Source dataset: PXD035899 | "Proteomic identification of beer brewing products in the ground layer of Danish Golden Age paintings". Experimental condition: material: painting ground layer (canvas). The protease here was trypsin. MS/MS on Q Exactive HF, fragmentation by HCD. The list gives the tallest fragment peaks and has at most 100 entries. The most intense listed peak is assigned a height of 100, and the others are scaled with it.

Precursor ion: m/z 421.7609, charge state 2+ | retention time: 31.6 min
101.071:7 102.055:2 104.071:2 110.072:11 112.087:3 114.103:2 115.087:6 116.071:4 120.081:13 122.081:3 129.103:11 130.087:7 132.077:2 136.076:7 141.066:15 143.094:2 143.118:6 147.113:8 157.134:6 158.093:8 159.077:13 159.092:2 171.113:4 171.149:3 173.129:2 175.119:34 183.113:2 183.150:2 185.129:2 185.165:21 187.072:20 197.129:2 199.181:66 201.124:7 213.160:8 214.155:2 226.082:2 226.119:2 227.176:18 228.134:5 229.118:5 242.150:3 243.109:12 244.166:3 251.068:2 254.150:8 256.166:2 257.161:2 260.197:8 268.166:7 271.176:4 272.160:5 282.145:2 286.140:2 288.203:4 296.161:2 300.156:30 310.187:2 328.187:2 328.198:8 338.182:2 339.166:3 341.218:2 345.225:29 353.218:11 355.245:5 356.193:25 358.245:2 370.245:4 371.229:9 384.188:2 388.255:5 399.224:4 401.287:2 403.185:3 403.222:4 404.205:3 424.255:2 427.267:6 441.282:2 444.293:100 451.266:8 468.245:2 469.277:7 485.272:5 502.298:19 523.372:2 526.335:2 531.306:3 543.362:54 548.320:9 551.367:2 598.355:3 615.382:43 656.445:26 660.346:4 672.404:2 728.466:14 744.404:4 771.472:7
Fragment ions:
- 444.293: y4
- 543.362: y5
- 175.119: y1
- 300.156: b3
- 345.225: y3
- 656.445: y6
- 187.072: b2
- 159.077: a2
- 371.229: a4
- 328.198: y3-NH3
- 158.093: y1-NH3
- 771.472: y7
- 427.267: y4-NH3
- 272.160: a3
- 288.203: y2
- 271.176: y2-NH3
- 399.224: b4
- 112.087: immonium R-NH3
- 256.166: internal VVG
- 526.335: y5-NH3
- 282.145: b3-H2O
- 328.187: internal DLV
Best candidate: ADLVVGLR (confidence 99%)
Theoretical neutral mass: 841.5022 Da
Matched intensity: 42%
Backbone bonds with an ion: 7 of 7
Residues the ladder does not order: none